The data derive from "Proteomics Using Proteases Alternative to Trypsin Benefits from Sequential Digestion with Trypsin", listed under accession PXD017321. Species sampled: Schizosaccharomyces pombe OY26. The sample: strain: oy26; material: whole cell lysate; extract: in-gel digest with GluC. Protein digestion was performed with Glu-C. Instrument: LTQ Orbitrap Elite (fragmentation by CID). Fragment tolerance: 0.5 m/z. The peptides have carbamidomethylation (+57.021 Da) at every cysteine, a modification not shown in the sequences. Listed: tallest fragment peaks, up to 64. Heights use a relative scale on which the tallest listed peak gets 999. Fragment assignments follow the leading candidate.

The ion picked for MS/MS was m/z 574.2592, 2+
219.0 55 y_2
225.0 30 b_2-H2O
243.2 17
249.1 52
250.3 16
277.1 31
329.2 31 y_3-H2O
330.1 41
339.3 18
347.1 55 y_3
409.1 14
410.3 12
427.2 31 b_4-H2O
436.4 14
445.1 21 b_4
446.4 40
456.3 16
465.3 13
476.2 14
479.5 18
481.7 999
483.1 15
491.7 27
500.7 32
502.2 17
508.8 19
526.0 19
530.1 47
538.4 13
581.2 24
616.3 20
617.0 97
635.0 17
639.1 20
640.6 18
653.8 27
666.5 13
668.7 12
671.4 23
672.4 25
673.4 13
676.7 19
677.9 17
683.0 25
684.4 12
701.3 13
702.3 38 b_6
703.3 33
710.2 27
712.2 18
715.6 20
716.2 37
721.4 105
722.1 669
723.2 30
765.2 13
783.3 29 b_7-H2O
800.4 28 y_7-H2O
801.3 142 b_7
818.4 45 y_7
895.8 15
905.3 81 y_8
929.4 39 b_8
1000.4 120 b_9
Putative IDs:
1) [+42.0106]-SLSDEQVQAE (99%)
Calculated monoisotopic mass: 1146.5041 Da
Precursor error: -0.2 ppm
Intensity explained: 21%
Cleavages seen: 7 of 9
Neutral mass: 1146.504 Da
Order taken from the database: S1-L2, E5-Q6